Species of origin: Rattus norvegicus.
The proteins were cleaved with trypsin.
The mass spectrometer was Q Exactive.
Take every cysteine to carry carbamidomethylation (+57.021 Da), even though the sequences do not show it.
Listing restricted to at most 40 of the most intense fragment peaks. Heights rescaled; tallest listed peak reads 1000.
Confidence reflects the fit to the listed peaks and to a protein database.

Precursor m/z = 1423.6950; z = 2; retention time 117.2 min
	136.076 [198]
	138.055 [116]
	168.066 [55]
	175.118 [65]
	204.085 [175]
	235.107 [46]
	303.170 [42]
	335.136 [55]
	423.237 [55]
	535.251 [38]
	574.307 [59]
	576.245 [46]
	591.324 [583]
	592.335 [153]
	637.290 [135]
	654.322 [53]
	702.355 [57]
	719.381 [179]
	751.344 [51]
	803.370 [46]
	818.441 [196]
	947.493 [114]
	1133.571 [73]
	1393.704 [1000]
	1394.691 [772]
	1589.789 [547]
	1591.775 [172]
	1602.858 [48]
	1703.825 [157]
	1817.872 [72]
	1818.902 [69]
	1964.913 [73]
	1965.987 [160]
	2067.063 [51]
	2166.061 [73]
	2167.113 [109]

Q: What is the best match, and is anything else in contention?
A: AYYNGISLFNNPVPYWEVQPATFR (confidence 99%)

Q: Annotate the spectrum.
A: {"y1": 175.118, "y3": 423.237, "y5": 591.324, "y6": 719.381, "y7": 818.441, "y8": 947.493, "y9": 1133.571, "y11": 1393.704, "y13": 1589.789, "y14": 1703.825, "y15": 1817.872, "b2": 235.107, "y5-NH3": 574.307, "y6-NH3": 702.355, "b7-H2O": 751.344, "int YNG": 335.136, "int PYWE": 576.245, "int PYWEVQ": 803.370, "imm(Y)": 136.076}

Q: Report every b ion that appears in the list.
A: b2.

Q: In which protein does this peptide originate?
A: Biglycan (Bgn, P47853), residues 331 to 354.

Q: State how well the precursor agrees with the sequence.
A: The expected m/z is 1423.7005, making the error -3.8 ppm.

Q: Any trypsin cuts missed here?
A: No missed sites.